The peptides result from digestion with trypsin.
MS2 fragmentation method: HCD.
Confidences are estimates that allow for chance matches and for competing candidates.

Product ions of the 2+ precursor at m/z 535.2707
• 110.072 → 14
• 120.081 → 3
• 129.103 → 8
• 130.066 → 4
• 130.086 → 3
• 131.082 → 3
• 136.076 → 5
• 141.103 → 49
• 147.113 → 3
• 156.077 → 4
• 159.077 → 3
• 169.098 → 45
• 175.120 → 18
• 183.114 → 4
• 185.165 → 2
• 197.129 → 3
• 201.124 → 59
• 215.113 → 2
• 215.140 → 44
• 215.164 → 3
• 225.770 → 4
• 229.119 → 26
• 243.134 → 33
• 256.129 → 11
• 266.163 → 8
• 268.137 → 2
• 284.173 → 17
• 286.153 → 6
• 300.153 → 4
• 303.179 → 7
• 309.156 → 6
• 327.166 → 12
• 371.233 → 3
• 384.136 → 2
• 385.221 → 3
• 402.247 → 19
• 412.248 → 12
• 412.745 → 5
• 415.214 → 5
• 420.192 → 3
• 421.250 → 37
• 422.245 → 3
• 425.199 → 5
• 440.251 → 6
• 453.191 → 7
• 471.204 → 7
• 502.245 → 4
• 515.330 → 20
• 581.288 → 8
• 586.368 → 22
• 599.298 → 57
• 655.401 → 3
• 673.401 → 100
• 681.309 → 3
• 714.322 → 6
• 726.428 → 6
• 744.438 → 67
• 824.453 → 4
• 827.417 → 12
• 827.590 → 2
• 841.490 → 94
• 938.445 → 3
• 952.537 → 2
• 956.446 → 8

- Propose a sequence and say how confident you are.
  IELDPSMHK, probability 0.99

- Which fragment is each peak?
  110.072: immonium H
129.103: y1-H2O
130.086: y1-NH3
147.113: y1
215.140: a2
243.134: b2
266.163: y2-H2O
284.173: y2
300.153: y5++
415.214: y3
453.191: internal PSMH
502.245: y4
581.288: y5-H2O
599.298: y5
714.322: y6
827.417: y7
938.445: y8-H2O
956.446: y8

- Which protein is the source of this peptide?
  Protein SGT1 homolog (A0A3B6GRW0), residues 67 to 75; the same sequence is also encoded elsewhere (other genes: 9).